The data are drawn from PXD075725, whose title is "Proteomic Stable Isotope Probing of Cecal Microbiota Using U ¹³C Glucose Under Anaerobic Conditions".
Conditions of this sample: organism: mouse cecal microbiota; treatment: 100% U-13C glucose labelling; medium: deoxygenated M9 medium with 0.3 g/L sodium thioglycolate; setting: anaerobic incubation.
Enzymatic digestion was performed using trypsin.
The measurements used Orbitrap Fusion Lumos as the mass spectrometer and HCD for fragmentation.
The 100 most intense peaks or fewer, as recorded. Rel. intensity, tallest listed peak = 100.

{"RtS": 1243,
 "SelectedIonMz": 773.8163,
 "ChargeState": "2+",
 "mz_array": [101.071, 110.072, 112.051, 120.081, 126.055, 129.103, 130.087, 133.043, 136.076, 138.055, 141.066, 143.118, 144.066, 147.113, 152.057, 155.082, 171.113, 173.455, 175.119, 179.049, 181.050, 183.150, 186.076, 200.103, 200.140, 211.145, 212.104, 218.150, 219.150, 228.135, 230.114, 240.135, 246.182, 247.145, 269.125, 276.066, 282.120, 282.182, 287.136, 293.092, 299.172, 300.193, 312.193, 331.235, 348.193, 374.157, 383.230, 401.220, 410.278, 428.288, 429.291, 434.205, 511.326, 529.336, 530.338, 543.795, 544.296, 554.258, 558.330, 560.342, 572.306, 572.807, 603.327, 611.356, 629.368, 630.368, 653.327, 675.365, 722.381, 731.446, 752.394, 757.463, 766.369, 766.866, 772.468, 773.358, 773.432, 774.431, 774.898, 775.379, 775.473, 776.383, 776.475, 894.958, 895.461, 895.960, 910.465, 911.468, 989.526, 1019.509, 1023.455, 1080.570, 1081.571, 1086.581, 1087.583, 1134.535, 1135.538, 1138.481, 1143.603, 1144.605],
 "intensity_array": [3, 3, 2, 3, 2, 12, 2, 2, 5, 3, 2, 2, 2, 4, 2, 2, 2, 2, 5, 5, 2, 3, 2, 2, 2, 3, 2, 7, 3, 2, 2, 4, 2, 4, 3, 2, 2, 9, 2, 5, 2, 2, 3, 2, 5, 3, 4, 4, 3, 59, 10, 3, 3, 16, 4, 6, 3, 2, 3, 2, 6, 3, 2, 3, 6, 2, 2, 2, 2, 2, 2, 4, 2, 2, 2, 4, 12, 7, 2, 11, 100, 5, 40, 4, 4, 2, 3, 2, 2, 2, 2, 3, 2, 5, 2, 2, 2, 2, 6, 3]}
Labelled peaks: 101.071 = imm. Q, 120.081 = imm. F, 133.043 = imm. C(cam), 141.066 = b2-H2O+, 179.049 = y1+, 269.125 = b3-H2O+, 276.066 = y2-NH3+, 287.136 = b3+, 293.092 = y2+, 434.205 = b4+
Candidate peptides:
#1 GTQFVSNASC[Carbamidomethyl]TTNC[Carbamidomethyl] (confidence 50%)